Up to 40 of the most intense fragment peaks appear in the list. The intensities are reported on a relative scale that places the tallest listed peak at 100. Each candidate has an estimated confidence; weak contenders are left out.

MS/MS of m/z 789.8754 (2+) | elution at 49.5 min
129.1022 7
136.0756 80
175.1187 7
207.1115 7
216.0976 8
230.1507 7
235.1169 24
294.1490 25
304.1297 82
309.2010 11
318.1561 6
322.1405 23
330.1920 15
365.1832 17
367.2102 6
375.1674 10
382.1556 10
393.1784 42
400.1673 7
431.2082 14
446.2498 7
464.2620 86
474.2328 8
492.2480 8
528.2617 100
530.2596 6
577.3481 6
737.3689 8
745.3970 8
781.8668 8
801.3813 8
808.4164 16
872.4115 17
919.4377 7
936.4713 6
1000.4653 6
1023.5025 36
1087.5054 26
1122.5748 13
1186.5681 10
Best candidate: GTYAVSQAC[Carbamidomethyl]IPHM[Oxidation]K
Match confidence: confident, 99%
Modified residues: carbamidomethylation on C9 and oxidation on M13 | Theoretical neutral mass: 1577.7330 Da | Mass error: +2.0 ppm | Bond coverage: 9 of 13 | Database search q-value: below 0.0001 | Protein: Possible iron-regulated short-chain dehydrogenase/reductase (Rv3224, O05842) | Protein positions: 123-136 | Species: Mycobacterium tuberculosis
Explained peaks: 528.2617 is y4, 464.2620 is y4-CH4SO, 304.1297 is b3-H2O, 136.0756 is Imm-Y, 393.1784 is b4, 1023.5025 is y9-CH4SO, 1087.5054 is y9, 294.1490 is y2, 322.1405 is b3, 365.1832 is a4, 872.4115 is y7, 808.4164 is y7-CH4SO, 431.2082 is y3, 1122.5748 is y10-CH4SO, 375.1674 is b4-H2O, 1186.5681 is y10, 382.1556 is internal PHM[Oxidation], 216.0976 is internal SQ, 801.3813 is y6, 492.2480 is b5, 474.2328 is b5-H2O, 230.1507 is y2-CH4SO, 129.1022 is y1-H2O, 1000.4653 is y8, 367.2102 is y3-CH4SO, 577.3481 is y5-CH4SO, 936.4713 is y8-CH4SO

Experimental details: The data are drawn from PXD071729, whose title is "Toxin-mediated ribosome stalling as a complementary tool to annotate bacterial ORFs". Origin (species): Mycobacterium tuberculosis H37Rv. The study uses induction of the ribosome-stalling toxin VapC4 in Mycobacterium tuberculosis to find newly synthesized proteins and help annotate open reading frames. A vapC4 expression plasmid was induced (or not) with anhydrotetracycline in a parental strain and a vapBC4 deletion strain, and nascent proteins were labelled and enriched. The peptides result from digestion with trypsin. Recorded on Orbitrap Eclipse.